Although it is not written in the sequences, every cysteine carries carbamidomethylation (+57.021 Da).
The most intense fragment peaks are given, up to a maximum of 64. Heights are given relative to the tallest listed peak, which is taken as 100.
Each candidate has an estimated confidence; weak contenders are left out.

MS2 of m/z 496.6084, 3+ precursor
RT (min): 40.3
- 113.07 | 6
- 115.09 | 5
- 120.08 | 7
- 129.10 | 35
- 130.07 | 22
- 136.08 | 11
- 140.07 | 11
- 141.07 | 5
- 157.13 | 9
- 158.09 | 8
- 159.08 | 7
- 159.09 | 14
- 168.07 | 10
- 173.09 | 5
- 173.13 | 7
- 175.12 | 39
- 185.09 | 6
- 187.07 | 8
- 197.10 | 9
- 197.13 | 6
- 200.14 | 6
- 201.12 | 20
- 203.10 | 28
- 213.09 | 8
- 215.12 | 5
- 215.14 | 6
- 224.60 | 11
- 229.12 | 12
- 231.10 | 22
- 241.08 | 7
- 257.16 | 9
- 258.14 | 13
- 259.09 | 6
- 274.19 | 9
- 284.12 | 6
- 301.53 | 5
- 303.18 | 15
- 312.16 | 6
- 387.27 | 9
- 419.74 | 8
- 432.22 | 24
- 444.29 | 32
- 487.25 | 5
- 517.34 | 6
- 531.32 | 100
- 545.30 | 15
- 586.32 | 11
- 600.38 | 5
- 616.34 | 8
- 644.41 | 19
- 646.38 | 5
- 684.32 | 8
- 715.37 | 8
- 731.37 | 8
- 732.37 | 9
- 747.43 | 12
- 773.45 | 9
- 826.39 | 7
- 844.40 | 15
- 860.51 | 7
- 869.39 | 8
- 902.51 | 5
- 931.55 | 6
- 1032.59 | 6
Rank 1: AKGETVEEISGLVR (prob. 99%)
PTMs: none
Elemental formula: C63H110N18O23
Calculated mass: 1486.7991 Da
Explained intensity: 41%
Bond coverage: 11 of 13
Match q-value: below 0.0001
Interpreted peaks:
y1	175.12
y2	274.19
y3	387.27
y4	444.29
y5	531.32
y6	644.41
y7	773.45
y8	902.51
y11(2+)	616.34
b2	200.14
b3	257.16
b5	487.25
b6	586.32
b7	715.37
b8	844.40
y1-NH3	158.09
b4-NH3(2+)	185.09
b8-H2O	826.39
int(ISG)	258.14
Likely interfering peptide: GRPADWADAIEAGR/3 at m/z 495.58, with y3 303.18, y4 432.22, y5 545.30, y7 731.37, b8 869.39

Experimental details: Species: Streptomyces peucetius subsp. caesius. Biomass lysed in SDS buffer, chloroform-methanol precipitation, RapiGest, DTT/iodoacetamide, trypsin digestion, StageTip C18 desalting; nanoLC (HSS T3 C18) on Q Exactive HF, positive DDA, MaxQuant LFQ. The digesting enzyme was trypsin. Instrument used: Q Exactive HF. Fragmentation used: HCD.